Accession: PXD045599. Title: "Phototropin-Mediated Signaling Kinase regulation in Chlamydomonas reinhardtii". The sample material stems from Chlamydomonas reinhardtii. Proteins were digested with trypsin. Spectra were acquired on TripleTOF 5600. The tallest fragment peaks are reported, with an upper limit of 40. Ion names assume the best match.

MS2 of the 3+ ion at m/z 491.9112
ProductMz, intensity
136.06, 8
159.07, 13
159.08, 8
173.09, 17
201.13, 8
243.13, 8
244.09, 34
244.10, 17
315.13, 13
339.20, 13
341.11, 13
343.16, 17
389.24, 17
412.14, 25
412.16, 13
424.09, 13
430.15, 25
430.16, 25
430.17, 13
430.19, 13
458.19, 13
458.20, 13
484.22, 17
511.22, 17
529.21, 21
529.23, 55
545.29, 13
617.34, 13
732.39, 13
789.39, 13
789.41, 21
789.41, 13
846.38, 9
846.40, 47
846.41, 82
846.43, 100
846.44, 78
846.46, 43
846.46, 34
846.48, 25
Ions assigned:
- 846.41: y(8)+
- 529.23: b(6)+
- 244.09: b(3)+
- 412.14: b(5)-H2O+
- 430.16: b(5)+
- 789.41: y(7)+
- 389.24: y(3)+
- 511.22: b(6)-H2O+
- 315.13: b(4)+
- 617.34: y(5)+
- 732.39: y(6)+
- 159.08: a(2)+
Candidates, best first:
- DAGADVVGGDDLIEK (very strong)
Modifications: none; Calculated monoisotopic mass: 1472.6995 Da; Bonds covered: 9 of 14; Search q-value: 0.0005; Species: Chlamydomonas reinhardtii; Order taken from the database: D1-G3, D11-L12, I13-K15